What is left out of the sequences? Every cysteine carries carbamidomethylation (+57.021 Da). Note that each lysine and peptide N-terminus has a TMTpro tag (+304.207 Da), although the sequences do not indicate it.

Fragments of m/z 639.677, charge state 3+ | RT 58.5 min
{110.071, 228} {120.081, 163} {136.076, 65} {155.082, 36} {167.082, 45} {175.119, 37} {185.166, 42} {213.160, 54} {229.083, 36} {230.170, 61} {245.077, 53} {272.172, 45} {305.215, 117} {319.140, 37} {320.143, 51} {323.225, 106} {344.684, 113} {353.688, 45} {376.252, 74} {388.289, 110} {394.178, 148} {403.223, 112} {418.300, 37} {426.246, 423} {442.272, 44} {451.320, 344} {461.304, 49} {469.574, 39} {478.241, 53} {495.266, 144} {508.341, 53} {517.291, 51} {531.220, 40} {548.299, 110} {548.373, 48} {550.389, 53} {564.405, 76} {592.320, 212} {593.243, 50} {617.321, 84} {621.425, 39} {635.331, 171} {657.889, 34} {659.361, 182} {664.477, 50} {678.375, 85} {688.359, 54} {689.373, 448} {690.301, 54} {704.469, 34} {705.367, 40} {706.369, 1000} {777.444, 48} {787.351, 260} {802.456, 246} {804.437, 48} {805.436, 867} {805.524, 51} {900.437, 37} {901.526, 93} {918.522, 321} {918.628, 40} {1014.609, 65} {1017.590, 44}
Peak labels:
- y(1), 175.119
- y(2), 272.172
- y(4), 426.246
- y(5), 593.243
- y(6), 690.301
- y(7), 787.351
- y(7)++, 394.178
- y(8), 900.437
- b(1), 376.252
- b(3), 548.299
- b(4), 635.331
- b(5), 706.369
- b(6), 805.436
- b(7), 918.522
- b(8), 1017.590
- y(5)-H3PO4, 495.266
- y(6)-H3PO4, 592.320
- y(7)-H3PO4, 689.373
- y(8)-H3PO4, 802.456
- y(9)-H3PO4, 901.526
- y(10)-H3PO4, 1014.609
- b(4)-H2O, 617.321
- b(5)-H2O, 688.359
- a(5), 678.375
- a(6), 777.444
- int(PG), 155.082
- int(VL-CO), 185.166
- int(VL), 213.160
- whole tag, 305.215
Interpretation: AGDSAVLVLPPS[+79.9663]PGPR [0.99]
Modified residues: phosphorylation on S12; Chemical formula: C76[13C]7H139N20[15N]2O27P; Species: Homo sapiens; Residues whose order the peaks leave open: G2-D3, P13-G14

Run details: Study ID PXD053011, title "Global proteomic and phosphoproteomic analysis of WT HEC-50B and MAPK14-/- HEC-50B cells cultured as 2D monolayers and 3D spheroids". The sample derives from Homo sapiens. Sample conditions: strain: HEC-50B; material: cells; time: 12 days culture; extract: phosphopeptides (Fe-NTA enrichment); mixed conditions: wild type and MAPK14 knockout, 2D monolayer and 3D spheroid; fraction: 4. Digestion was done with trypsin. Data were collected with HCD fragmentation on Orbitrap Exploris 480.